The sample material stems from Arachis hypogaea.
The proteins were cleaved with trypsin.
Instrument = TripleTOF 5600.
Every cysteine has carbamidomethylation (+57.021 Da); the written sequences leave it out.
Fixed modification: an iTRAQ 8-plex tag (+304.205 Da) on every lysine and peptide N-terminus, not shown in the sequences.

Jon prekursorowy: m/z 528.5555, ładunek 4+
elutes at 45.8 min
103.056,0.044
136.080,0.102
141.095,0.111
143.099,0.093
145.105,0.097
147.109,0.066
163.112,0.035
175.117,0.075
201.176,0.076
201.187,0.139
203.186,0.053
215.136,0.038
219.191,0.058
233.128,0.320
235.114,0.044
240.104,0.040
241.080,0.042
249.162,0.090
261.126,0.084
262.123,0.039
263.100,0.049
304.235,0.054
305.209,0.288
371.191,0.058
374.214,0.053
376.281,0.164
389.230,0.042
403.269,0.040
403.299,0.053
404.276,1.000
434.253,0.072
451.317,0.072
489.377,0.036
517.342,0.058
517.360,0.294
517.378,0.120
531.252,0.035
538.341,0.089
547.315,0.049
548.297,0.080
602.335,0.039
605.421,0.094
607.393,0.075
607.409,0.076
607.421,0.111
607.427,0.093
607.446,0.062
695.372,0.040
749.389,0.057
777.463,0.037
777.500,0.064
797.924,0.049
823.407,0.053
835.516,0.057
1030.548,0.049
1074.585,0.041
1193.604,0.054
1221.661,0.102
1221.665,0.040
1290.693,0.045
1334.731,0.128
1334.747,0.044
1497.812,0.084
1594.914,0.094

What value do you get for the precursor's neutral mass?
Subtract 1.00728 from the m/z and multiply the result by 4: 2110.193 Da.

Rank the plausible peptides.
VLPYLEQELDKR - very high

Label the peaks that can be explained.
404.276 (b1), 517.360 (b2), 305.209 (cleaved tag), 376.281 (a1), 607.421 (y2), 1497.812 (y9), 175.117 (y1), 371.191 (int(LEQ)), 835.516 (y4), 797.924 (y10++), 1334.747 (y8), 1221.665 (y7), 602.335 (y7-H2O++), 777.463 (b4)

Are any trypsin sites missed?
Uncut after K11; total 1.

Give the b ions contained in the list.
b1, b2 and b4.

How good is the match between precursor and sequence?
Theoretical m/z = 528.5635, thus error = -15.1 ppm.

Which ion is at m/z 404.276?
The signal at m/z 404.276 corresponds to b1, namely the first residue (V), charge 1+.